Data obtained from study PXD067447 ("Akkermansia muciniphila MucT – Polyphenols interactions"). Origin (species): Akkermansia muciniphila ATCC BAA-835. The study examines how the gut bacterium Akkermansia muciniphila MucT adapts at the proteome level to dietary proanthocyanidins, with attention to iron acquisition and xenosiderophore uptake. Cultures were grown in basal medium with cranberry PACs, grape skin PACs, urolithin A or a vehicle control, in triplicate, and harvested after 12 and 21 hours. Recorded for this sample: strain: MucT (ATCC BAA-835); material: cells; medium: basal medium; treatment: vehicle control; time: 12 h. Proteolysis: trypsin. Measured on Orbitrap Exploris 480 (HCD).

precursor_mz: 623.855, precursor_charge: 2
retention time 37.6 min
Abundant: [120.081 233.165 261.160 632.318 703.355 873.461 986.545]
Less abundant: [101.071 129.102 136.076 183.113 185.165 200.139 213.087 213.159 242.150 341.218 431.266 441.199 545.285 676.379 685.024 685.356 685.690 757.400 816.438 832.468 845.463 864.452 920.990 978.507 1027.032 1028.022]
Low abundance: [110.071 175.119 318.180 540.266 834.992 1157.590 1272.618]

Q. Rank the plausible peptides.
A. FLLGLASPAAMR, 99%

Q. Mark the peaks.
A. {"y1": 175.119, "y5": 545.285, "y6": 632.318, "y7": 703.355, "y8": 816.438, "y9": 873.461, "y10": 986.545, "b2": 261.160, "b4": 431.266, "a2": 233.165, "int. GLA": 242.150, "imm F": 120.081}
Looks chimeric with: VLQVPDIDVLKDMGHGVLMERK, 4+, precursor 623.84. Ions: b2 213.159, b3 341.218, y5 676.379, y7 832.468, y10 1157.590, y11 1272.618